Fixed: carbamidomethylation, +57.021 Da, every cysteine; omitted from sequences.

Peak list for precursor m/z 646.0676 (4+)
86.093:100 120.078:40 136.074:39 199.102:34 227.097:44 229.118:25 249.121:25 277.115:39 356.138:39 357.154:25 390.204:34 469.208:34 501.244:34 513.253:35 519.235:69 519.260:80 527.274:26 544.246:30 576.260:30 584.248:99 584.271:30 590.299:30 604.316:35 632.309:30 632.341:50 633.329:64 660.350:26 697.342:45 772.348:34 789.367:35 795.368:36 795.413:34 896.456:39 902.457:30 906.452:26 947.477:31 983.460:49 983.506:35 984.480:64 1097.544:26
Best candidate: FEVNVAELPEEIDISTYIEQSR
Confidence: high, 90%
Other contenders: none in contention
Monoisotopic mass: 2580.2595 Da | Precursor mass error: -7.1 ppm | Backbone bonds with an ion: 9 of 21 | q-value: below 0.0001 | Source protein: ATP-dependent RNA helicase DDX39A (DDX39A, O00148) | Precursor neutral mass: 2580.241 Da | Order not fixed by the main ion series: F1-E2, V3-E7, P9-I14, Q20-R22
Annotation:
Imm-L/I	86.09
Imm-F	120.08
Imm-Y	136.07
a2	249.12
b2	277.12
y3	390.20
y4-18	501.24
y4	519.26
int(PEEID)	584.25
y5	632.34
b7-17	772.35
b7	789.37
y6	795.41
y7	896.46
b8	902.46
y8	983.46

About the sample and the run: Sampled organism(s): Homo sapiens. Sample conditions: material: induced pluripotent stem cells; strain: 32R1-P32. The digest was prepared with trypsin. Mass spectrometer used: TripleTOF 5600.